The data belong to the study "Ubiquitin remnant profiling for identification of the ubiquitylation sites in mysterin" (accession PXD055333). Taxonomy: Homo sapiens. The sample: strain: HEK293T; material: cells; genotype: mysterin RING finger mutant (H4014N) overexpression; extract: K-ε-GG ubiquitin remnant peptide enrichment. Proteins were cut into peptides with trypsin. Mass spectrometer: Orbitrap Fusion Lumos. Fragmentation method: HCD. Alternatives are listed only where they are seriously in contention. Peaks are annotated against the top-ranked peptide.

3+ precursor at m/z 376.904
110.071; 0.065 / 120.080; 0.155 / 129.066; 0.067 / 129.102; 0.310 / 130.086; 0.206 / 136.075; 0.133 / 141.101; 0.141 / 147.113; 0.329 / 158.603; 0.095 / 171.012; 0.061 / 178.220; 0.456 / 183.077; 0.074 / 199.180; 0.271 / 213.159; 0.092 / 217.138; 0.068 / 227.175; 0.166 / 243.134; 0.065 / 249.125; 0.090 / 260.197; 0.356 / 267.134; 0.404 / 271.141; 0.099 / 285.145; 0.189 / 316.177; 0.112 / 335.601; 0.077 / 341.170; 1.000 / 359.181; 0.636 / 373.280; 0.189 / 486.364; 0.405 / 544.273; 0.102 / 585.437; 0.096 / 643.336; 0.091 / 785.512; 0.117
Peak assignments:
147.113 → y1 +K
260.197 → y2 +L
373.280 → y3 +L
486.364 → y4 +L
585.437 → y5 +V
785.512 → y7 +EA
544.273 → b4
643.336 → b5 +V
129.102 → y1-18
130.086 → y1-17
Top hit: TK[GG]EAVLLLK (99%)
Share of listed intensity explained: 33%
Backbone bonds with an ion: 6 of 8
Source protein: Large ribosomal subunit protein uL4 (RPL4, P36578)
Position in protein: 164-172
Taxon: Homo sapiens
Observed mass: 1127.690 Da
Residues whose order the peaks leave open: T1-K2, E3-A4